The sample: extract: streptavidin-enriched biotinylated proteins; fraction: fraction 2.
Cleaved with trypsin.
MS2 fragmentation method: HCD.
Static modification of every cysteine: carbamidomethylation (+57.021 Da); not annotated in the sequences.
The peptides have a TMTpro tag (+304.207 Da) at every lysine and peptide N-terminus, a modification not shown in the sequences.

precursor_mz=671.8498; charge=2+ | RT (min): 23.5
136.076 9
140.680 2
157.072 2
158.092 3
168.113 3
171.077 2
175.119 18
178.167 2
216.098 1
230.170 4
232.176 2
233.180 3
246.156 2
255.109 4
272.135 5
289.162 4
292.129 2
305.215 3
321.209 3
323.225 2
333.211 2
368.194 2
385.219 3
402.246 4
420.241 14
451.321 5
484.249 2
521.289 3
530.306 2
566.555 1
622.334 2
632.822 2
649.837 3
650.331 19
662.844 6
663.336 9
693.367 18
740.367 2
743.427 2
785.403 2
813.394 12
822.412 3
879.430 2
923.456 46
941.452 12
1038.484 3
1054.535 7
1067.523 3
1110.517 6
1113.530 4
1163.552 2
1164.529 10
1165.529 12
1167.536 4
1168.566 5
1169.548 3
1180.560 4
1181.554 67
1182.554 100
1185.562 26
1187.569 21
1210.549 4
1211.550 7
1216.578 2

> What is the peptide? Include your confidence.
DTEYQLNR, 0.99

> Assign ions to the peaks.
* 136.076 = immonium Y
* 158.092 = y(1)-NH3
* 175.119 = y(1)
* 272.135 = y(2)-NH3
* 289.162 = y(2)
* 305.215 = whole tag
* 385.219 = y(3)-NH3
* 402.246 = y(3)
* 420.241 = b(1)
* 521.289 = b(2)
* 530.306 = y(4)
* 622.334 = a(3)
* 650.331 = b(3)
* 662.844 = parent-H2O++
* 663.336 = parent-NH3++
* 693.367 = y(5)
* 785.403 = a(4)
* 813.394 = b(4)
* 822.412 = y(6)
* 923.456 = y(7)
* 941.452 = b(5)
* 1054.535 = b(6)

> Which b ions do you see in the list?
b1, b2, b3, b4, b5 and b6.

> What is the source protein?
TBC domain-containing protein kinase-like protein (Tbck, Q8BM85), residues 434 to 441.

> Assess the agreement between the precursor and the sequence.
+0.1 ppm, based on a calculated m/z of 671.8497.